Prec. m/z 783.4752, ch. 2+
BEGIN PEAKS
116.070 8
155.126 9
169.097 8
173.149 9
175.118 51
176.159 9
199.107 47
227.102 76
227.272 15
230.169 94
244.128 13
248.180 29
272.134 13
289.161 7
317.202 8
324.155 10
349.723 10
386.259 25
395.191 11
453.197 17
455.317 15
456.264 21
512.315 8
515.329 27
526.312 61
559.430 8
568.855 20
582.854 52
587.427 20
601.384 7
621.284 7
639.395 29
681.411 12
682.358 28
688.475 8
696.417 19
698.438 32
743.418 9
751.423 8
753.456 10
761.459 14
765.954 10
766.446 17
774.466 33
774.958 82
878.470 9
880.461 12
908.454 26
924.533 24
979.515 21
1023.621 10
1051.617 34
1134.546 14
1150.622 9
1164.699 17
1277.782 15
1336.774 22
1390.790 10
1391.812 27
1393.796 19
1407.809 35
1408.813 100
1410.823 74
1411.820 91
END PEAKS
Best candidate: (+229.16)-K(+229.16)TFSEILNR
Assignment confidence: 98%
Lower-ranked matches: none in contention
PTMs: a TMT 6/10/11-plex tag on the N-terminus and a TMT 6/10/11-plex tag on K1
Formula: C65[13C]8H122N16[15N]2O19
Monoisotopic mass: 1564.9343 Da
Mass error: +1.0 ppm
Explained intensity: 38%
Bonds covered: 6 of 8
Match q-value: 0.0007
Source protein: Cytoplasmic dynein 1 heavy chain 1 (DYNC1H1, Q14204)
Species: Homo sapiens
Precursor neutral mass: 1564.936 Da
Peptide ends: one end was not made by the enzyme
Stretches of unproven order: F3-E5
Fragment annotation: y1 at 175.118 | y2 at 289.161 | y4 at 515.329 | y7 at 878.470 | y8 at 979.515 | b1 at 587.427 | b2 at 688.475 | b5 at 1051.617 | b5²⁺ at 526.312 | b6 at 1164.699 | b6²⁺ at 582.854 | b7 at 1277.782 | b7²⁺ at 639.395 | b8²⁺ at 696.417 | y2-NH3 at 272.134 | a1 at 559.430 | a5 at 1023.621 | p-H2O²⁺ at 774.466 | p-NH3²⁺ at 774.958 | whole tag at 230.169

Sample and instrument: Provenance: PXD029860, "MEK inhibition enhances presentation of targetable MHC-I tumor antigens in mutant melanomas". The sample originates from Homo sapiens. Sample conditions: strain: SK-MEL-28; material: melanoma cells. Protease used: trypsin. Spectra were recorded on Orbitrap Exploris 480 using HCD fragmentation.